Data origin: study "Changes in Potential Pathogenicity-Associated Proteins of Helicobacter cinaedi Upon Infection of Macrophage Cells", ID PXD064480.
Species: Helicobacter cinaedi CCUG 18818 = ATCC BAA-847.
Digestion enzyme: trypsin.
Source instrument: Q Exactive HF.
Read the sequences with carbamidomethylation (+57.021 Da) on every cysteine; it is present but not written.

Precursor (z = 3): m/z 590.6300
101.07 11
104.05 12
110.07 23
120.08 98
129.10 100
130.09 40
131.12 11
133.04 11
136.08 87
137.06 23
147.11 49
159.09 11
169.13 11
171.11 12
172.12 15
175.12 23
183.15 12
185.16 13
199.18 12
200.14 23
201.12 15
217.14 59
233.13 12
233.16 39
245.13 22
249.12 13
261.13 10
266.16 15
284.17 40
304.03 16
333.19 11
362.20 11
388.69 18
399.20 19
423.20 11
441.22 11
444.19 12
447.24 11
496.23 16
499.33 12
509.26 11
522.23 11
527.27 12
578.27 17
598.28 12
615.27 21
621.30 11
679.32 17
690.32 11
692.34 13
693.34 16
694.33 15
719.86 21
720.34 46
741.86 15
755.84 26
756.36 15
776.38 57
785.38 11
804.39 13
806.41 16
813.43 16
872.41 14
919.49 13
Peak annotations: y1 +K (147.11); y2 +W (333.19); y3 +N (447.24); y4 +M (578.27); y5 +T (679.32); y6 +P (776.38); y6(2+) (388.69); b5 (499.33); y1-H2O (129.10); y1-NH3 (130.09); b8-H2O (813.43); int PTMN (444.19); imm(M) (104.05); imm(C(cam)) (133.04); imm(Y) (136.08); imm(W) (159.09)
First choice: SKAVLCATYPTMNWK (very strong)
Mods: only the fixed ones
Elemental formula: C79H124N20O22S2
Monoisotopic mass: 1768.8640 Da
Error: +2.3 ppm
Bond coverage: 7 of 14
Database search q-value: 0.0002
Source protein: 2,3,4,5-tetrahydropyridine-2,6-dicarboxylate N-succinyltransferase (dapD, A0AAI8MPJ1)
Neutral mass: 1768.868 Da